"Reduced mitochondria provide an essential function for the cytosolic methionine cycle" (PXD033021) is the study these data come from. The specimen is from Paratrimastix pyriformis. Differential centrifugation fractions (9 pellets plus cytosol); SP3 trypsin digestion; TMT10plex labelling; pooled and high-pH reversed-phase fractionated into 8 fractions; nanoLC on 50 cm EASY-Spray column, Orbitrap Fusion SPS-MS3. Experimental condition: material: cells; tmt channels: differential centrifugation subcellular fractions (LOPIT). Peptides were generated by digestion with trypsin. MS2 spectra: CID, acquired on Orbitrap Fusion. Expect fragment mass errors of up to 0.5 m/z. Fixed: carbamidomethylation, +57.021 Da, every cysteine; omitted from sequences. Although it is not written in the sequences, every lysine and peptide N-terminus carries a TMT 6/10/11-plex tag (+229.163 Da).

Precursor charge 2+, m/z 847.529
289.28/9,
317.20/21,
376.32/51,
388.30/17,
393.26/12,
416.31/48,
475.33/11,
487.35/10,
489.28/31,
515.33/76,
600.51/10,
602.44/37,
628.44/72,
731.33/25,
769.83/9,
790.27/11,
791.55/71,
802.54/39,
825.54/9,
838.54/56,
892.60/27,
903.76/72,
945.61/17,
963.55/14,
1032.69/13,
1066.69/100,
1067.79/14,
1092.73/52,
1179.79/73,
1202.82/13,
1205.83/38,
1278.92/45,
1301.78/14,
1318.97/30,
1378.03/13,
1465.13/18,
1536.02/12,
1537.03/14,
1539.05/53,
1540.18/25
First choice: SVVIYTAELLK - high
Modified residues: only the fixed ones
Chemical formula: C74[13C]8H138N14[15N]2O21
Cleavages seen: 10 of 10
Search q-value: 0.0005
Cleavage: one end was not made by the enzyme
Order not fixed by the main ion series: none
Ions assigned: y1+ 376.32, y2+ 489.28, y3+ 602.44, y4+ 731.33, y5+ 802.54, y6+ 903.76, y7+ 1066.69, y8+ 1179.79, y9+ 1278.92, y10+ 1378.03, b1+ 317.20, b2+ 416.31, b3+ 515.33, b4+ 628.44, b5+ 791.55, b6+ 892.60, b7+ 963.55, b8+ 1092.73, b9+ 1205.83, b10+ 1318.97, b7-H2O+ 945.61, a1+ 289.28, a2+ 388.30, a3+ 487.35, a4+ 600.51, precursor-H2O++ 838.54, y7+ 13C 1067.79